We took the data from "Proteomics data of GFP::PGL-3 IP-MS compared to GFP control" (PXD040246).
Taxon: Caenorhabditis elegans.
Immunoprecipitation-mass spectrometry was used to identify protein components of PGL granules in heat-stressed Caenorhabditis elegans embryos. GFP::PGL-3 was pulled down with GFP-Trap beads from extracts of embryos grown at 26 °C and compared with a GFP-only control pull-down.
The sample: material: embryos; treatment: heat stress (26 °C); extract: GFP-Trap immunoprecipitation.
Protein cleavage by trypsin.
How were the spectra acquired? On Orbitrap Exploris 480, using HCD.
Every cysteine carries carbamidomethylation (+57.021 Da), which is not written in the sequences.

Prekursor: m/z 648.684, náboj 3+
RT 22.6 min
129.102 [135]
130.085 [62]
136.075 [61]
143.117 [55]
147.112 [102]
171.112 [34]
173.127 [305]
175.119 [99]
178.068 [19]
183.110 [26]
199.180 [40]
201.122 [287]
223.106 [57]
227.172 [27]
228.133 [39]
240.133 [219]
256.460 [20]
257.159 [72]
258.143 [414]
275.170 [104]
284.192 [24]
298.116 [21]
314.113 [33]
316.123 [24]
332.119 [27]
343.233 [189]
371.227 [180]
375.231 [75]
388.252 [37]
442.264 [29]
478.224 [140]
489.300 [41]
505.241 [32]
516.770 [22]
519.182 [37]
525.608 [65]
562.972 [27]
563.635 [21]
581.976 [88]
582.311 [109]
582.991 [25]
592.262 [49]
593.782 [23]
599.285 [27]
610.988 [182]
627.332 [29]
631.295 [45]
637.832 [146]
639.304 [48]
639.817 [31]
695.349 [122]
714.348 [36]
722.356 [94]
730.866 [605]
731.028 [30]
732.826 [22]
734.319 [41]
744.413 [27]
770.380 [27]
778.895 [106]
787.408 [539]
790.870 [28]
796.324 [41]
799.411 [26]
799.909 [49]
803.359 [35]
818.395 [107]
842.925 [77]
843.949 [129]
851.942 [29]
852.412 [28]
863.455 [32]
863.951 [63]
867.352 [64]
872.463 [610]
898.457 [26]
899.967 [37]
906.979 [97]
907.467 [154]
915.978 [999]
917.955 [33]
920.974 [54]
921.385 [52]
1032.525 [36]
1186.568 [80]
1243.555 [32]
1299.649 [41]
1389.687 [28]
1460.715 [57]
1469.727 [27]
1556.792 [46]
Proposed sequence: ISGLIADNKEREETIQK (99%)
Elemental formula: C82H142N24O30; Cleavages seen: 12 of 16; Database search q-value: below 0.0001; Source protein: Structural maintenance of chromosomes protein 3 (smc-3, B2FDA8); Protein's organism: Caenorhabditis elegans; Precursor neutral mass: 1943.030 Da
Interpreted peaks: 129.10 is y1-H2O | 130.09 is y1-NH3 | 143.12 is int. GL-CO | 147.11 is y1 | 171.11 is int. GL | 173.13 is a2 | 183.11 is b2-H2O | 199.18 is int. LI-CO | 201.12 is b2 | 227.17 is int. LI | 240.13 is b3-H2O | 257.16 is y2-H2O | 258.14 is b3 | 275.17 is y2 | 343.23 is a4 | 371.23 is b4 | 388.25 is y3 | 489.30 is y4 | 516.77 is y8++ | 562.97 is y14+++ | 581.98 is y15+++ | 582.31 is y15+++ isotope | 610.99 is y16+++ | 637.83 is y10++ | 695.35 is y11++ | 722.36 is y12-NH3++ | 730.87 is y12++ | 770.38 is b14-NH3++ | 778.90 is b14++ | 787.41 is y13++ | 843.95 is y14++ | 863.46 is y15-H2O++ | 863.95 is y15-NH3++ | 872.46 is y15++ | 906.98 is y16-H2O++ | 907.47 is y16-NH3++ | 915.98 is y16++ | 1032.53 is y8 | 1389.69 is y11 | 1460.72 is y12 | 1556.79 is b14